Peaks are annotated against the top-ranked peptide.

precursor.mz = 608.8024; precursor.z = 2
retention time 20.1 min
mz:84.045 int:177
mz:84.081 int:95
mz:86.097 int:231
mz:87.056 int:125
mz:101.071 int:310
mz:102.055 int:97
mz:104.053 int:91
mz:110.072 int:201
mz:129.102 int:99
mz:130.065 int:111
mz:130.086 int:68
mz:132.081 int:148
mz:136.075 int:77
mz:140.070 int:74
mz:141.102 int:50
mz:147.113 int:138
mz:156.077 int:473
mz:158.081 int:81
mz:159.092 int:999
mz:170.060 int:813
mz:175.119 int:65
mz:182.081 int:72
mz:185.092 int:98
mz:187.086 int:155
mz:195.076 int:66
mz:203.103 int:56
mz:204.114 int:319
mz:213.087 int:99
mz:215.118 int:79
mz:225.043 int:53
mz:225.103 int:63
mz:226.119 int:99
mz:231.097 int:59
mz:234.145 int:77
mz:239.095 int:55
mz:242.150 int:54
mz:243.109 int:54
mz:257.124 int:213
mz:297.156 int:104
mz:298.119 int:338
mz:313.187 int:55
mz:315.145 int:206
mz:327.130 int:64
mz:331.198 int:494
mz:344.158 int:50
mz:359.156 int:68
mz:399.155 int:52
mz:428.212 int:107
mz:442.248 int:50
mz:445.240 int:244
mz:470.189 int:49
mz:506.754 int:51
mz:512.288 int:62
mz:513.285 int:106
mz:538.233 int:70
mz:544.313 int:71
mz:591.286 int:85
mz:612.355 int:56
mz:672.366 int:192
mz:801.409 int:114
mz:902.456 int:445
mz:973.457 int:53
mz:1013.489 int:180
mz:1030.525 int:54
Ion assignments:
ion	m/z
y1	147.113
y2	234.145
y3	331.198
y4	445.240
y5	544.313
y7	672.366
y8	801.409
y9	902.456
y10	1030.525
b2	315.145
y1-18	129.102
y1-17	130.086
y3-18	313.187
y4-17	428.212
y10-17	1013.489
y10-18^2	506.754
b2-17	298.119
internal QTE	359.156
immonium E-18	84.045
immonium K-17	84.081
immonium N	87.056
immonium Q	101.071
immonium E	102.055
immonium W	159.092
Top candidate: WQTEGAVNPSK
Conf.: 99%
Modified residues: none
Molecular formula: C53H81N15O18
Calculated monoisotopic mass: 1215.5884 Da
Precursor error: +1.5 ppm
Share of listed intensity explained: 50%
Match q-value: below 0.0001
Stretches of unproven order: G5-A6

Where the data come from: Proteins were digested with trypsin. These are HCD spectra.